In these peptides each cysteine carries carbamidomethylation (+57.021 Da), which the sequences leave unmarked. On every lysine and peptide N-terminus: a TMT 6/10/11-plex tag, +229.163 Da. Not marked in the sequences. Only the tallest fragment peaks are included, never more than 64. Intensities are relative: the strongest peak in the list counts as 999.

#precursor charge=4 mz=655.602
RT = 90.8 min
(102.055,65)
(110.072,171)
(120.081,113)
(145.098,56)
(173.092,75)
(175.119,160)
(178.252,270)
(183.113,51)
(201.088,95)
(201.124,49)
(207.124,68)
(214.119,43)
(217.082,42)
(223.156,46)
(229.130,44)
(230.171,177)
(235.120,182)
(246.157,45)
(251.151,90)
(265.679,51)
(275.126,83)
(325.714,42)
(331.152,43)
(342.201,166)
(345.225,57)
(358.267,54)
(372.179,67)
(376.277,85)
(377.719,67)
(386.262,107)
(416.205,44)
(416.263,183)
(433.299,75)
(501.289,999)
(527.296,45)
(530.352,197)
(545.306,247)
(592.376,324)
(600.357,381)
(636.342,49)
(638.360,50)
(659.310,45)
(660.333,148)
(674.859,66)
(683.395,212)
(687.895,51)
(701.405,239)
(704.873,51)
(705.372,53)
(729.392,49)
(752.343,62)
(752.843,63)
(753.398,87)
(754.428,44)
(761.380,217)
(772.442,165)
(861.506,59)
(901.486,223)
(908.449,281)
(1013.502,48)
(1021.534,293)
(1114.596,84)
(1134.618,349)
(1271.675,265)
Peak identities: 175.119 [y1 +R], 246.157 [y2 +A], 345.225 [y3 +V], 416.263 [y4 +A], 545.306 [y5 +E], 660.333 [y6 +D], 761.380 [y7 +T], 908.449 [y8 +F], 1021.534 [y9 +L], 1134.618 [y10 +L], 1271.675 [y11 +H], 636.342 [y11^2+], 704.873 [y12^2+ +H], 753.398 [y13^2+ +P], 386.262 [b2 +GV], 501.289 [b3 +D], 600.357 [b4 +V], 701.405 [b5 +T], 772.442 [b6 +A], 901.486 [b7 +E], 1114.596 [b9 +VN], 674.859 [b11^2+ +PH], 229.130 [y2-17], 527.296 [y5-18], 683.395 [b5-18], 754.428 [b6-18], 358.267 [a2], 145.098 [TA-28 internal], 173.092 [TA internal], 183.113 [VT-18 internal], 201.088 [AE internal], 201.124 [VT internal], 207.124 [PH-28 internal], 214.119 [VN internal], 217.082 [TD internal], 223.156 [HL-28 internal], 235.120 [PH internal], 251.151 [HL internal], 275.126 [HH internal], 372.179 [PHH internal], 102.055 [imm E], 110.072 [imm H], 120.081 [imm F], 230.171 [cleaved tag], 705.372 [y12^2+ iso1]
First choice: GVDVTAEVNPHHLLFTDEAVAR (99%)
Mods: only the fixed ones | Molecular formula: C113[13C]4H184N31[15N]O36 | Theoretical neutral mass: 2618.3656 Da | Intensity explained: 79% | Bonds covered: 19 of 21 | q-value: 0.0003 | Protein: Dihydroorotase (pyrC, B8FT12) | Protein positions: 257-278 | Organism: Desulfitobacterium hafniense | Neutral mass: 2618.379 Da | Order not shown by the fragments: G1-V2, V8-N9

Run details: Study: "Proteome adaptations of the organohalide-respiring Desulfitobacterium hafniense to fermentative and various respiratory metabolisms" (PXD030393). Sampled organism(s): Desulfitobacterium hafniense DCB-2. Sample conditions: strain: DCB-2; material: cells; extract: OFF-Gel peptide fraction; fraction: 03. Digested with trypsin. Instrument: Orbitrap Fusion Lumos; fragmentation: HCD.